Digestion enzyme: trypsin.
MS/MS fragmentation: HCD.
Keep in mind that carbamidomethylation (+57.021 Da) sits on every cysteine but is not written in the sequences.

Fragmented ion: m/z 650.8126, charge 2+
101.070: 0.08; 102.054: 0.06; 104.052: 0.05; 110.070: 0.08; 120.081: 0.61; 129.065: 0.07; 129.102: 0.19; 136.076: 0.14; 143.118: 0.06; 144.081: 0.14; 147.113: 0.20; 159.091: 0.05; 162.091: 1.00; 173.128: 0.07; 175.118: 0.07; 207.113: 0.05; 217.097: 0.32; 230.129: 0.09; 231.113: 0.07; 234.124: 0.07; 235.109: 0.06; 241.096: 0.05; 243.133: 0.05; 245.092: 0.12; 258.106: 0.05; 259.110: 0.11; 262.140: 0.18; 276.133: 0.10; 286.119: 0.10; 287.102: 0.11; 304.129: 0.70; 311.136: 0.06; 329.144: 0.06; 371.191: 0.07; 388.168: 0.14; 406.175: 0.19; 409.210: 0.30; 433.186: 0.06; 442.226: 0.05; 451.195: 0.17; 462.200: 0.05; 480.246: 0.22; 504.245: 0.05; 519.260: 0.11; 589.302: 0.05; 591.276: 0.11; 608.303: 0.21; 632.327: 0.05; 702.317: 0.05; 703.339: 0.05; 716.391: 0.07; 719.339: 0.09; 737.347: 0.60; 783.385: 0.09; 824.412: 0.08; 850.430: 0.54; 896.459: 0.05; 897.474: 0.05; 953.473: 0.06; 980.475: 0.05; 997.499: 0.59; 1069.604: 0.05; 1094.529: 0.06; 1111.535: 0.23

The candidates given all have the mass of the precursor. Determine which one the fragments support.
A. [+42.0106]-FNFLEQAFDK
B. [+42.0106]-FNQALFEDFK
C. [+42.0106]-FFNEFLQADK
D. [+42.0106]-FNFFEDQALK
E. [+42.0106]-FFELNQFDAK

Pick A, [+42.0106]-FNFLEQAFDK.

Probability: 99%
Fragment matches: imm Q (101.070) | imm E (102.054) | imm F (120.081) | y1-H2O (129.102) | y1 (147.113) | a1 (162.091) | int. LE (243.133) | int. EQ (258.106) | y2 (262.140) | a2 (276.133) | b2-H2O (286.119) | b2-NH3 (287.102) | b2 (304.129) | int. EQA-H2O (311.136) | int. EQA (329.144) | int. LEQ (371.191) | y3 (409.210) | b3-H2O (433.186) | int. LEQA (442.226) | b3 (451.195) | int. QAFD (462.200) | y4 (480.246) | int. NFLE (504.245) | y5-NH3 (591.276) | y5 (608.303) | y6-H2O (719.339) | y6 (737.347) | y7 (850.430) | y8-NH3 (980.475) | y8 (997.499) | y9 (1111.535)